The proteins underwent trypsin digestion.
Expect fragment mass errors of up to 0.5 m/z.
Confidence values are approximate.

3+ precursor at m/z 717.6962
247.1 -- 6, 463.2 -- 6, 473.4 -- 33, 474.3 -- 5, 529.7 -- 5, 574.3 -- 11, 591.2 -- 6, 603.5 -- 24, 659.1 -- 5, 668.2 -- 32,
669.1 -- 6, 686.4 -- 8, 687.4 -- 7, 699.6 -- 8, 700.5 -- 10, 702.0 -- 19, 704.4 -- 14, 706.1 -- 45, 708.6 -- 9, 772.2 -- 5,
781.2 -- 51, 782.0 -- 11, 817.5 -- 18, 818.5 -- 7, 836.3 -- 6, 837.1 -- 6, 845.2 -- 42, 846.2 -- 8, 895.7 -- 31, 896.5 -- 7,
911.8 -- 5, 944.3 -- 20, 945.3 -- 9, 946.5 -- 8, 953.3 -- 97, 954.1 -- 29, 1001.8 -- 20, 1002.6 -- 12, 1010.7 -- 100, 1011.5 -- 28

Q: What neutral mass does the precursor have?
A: 2150.067 Da, found by subtracting 1.00728 from the m/z and multiplying the difference by 3.

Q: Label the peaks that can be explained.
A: y4+ (473.4), y5+ +T (574.3), y9++ (529.7), y10++ +F (603.5), y13++ +ILE (781.2), y14++ +Q (845.2), y15++ +T (895.7), y16++ +D (953.3), y17++ +D (1010.7), b2+ +MD (247.1), b4+ +DT (463.2), b5+ +Q (591.2), b6+ +I (704.4), b8+ +LE (946.5), y16-H2O++ (944.3), y17-H2O++ (1001.8), b6-H2O+ (686.4), y11++ or b11++ (668.2), y7+ or b7+ (817.5), y4+ iso1 (474.3)

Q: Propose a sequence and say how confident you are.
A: MDDTQILEFIKDQTGIQR
Confidence: 0.99

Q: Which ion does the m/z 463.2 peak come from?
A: The m/z 463.2 peak is b4+, meaning the first 4 residues (MDDT), charge 1+.

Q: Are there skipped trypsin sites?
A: The chain stayed uncut after K11, which makes 1.